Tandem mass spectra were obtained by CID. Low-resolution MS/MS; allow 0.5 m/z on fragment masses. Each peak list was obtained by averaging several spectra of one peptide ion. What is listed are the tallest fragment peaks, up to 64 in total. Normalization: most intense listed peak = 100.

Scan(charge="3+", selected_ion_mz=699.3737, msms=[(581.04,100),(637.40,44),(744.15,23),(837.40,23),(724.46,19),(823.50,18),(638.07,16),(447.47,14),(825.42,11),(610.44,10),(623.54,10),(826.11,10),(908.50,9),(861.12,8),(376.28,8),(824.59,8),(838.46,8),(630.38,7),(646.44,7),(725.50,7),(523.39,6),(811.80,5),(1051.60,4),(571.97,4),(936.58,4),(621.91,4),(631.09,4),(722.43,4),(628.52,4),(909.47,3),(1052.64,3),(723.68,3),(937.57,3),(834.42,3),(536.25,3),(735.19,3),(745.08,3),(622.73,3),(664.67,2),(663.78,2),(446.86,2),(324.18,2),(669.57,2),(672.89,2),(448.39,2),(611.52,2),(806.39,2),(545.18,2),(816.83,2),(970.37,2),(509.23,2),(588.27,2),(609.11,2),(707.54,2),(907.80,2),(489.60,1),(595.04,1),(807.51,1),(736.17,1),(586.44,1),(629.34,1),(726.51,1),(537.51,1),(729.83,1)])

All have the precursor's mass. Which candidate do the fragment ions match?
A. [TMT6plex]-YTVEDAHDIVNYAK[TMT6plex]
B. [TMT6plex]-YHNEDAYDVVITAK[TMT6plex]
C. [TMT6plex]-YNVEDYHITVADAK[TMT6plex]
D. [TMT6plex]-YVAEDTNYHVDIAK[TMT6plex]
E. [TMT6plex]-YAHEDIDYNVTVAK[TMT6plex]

Pick A, [TMT6plex]-YTVEDAHDIVNYAK[TMT6plex].

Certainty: 0.99
Identified fragments: 376.28 (y1), 447.47 (y2), 610.44 (y3), 724.46 (y4), 823.50 (y5), 936.58 (y6), 1051.60 (y7), 630.38 (y9^2), 722.43 (b4), 837.40 (b5), 908.50 (b6), 523.39 (b7^2), 581.04 (b8^2), 637.40 (b9^2), 744.15 (b11^2), 825.42 (b12^2), 861.12 (b13^2), 448.39 (y2 M+1), 611.52 (y3 M+1), 725.50 (y4 M+1), 824.59 (y5 M+1), 838.46 (b5 M+1), 909.47 (b6 M+1), 937.57 (y6 M+1), 1052.64 (y7 M+1)